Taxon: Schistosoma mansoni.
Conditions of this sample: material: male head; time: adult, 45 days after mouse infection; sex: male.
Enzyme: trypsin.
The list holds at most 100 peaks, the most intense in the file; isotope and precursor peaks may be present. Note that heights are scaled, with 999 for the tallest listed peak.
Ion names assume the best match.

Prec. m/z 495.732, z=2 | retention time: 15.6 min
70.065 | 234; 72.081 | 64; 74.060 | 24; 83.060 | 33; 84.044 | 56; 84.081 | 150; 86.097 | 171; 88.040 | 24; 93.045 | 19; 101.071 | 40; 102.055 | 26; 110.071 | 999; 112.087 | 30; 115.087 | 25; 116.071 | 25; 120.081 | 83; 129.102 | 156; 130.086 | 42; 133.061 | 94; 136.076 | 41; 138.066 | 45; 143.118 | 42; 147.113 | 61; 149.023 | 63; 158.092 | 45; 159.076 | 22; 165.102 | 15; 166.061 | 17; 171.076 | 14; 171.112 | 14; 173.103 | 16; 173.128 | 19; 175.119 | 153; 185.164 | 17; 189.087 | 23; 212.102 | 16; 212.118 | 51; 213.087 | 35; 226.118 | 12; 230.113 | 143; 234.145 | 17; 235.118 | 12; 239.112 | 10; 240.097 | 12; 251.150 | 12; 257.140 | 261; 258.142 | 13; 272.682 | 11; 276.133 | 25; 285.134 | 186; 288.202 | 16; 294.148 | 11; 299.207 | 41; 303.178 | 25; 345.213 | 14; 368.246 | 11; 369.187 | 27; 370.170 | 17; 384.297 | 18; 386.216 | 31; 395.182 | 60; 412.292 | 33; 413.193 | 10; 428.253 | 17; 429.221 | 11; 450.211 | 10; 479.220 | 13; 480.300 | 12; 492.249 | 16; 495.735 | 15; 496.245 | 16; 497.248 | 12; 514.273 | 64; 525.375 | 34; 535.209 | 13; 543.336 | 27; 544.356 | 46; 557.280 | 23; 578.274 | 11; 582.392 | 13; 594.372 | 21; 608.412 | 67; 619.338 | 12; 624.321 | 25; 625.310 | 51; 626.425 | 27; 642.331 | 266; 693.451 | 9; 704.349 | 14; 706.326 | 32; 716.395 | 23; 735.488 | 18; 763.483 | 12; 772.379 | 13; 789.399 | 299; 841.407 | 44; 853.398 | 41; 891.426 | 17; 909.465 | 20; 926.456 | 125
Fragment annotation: y1 +R (175.12), y3 +GA (303.18), y4 +M[Oxidation] (450.21), y5 +Q (578.27), y6 +Q (706.33), y7 +F (853.40), b2 +HF (285.13), b3 +Q (413.19), y1-NH3 (158.09), y4-CH4SO (386.22), y5-CH4SO (514.27), y6-CH4SO (642.33), y7-CH4SO (789.40), b3-H2O (395.18), a2 (257.14), p(2+) (495.74), imm. Q-NH3 (84.04), imm. Q (101.07), imm. H (110.07), imm. R-NH3 (112.09), imm. F (120.08), a2+i (258.14)
Leading candidate: HFQQM[Oxidation]GAR, 0.99
Explained intensity: 49% | Backbone bonds with an ion: 6 of 7 | Order taken from the database: G6-A7